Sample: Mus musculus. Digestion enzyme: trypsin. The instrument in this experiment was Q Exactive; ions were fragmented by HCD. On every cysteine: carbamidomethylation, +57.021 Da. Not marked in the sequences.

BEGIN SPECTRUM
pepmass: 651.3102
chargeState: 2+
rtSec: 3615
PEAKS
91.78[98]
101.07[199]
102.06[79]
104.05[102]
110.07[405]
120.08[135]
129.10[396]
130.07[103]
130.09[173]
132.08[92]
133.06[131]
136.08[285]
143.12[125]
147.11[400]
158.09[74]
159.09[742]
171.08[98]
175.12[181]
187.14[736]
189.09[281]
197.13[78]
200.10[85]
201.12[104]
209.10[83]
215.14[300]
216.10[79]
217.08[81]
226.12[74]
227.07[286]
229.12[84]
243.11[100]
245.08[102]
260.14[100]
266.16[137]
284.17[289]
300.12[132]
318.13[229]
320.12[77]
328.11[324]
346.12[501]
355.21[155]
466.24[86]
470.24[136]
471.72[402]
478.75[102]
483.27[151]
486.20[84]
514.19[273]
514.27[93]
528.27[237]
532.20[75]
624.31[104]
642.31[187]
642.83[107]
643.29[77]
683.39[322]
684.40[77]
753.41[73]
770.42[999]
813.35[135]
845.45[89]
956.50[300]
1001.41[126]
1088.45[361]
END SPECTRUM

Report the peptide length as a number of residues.
Length: 11 residues.

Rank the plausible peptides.
[Acetyl]-SDTWSSIQAHK (99%)

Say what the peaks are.
| m/z | ion |
|---|---|
| 101.07 | Q immonium |
| 102.06 | a1+ |
| 110.07 | H immonium |
| 129.10 | y1-H2O+ |
| 130.09 | y1-NH3+ |
| 147.11 | y1+ |
| 159.09 | W immonium |
| 200.10 | QA internal |
| 201.12 | SI internal |
| 209.10 | AH internal |
| 217.08 | a2+ |
| 227.07 | b2-H2O+ |
| 245.08 | b2+ |
| 266.16 | y2-H2O+ |
| 284.17 | y2+ |
| 318.13 | a3+ |
| 328.11 | b3-H2O+ |
| 346.12 | b3+ |
| 355.21 | y3+ |
| 466.24 | y4-NH3+ |
| 470.24 | y8-NH3++ |
| 478.75 | y8++ |
| 483.27 | y4+ |
| 514.19 | b4-H2O+ |
| 532.20 | b4+ |
| 642.31 | precursor-H2O++ |
| 683.39 | y6+ |
| 770.42 | y7+ |
| 956.50 | y8+ |
| 1001.41 | b9-NH3+ |

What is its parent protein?
N(6)-adenosine-methyltransferase catalytic subunit METTL3 (Mettl3, Q8C3P7), residues 2 to 12.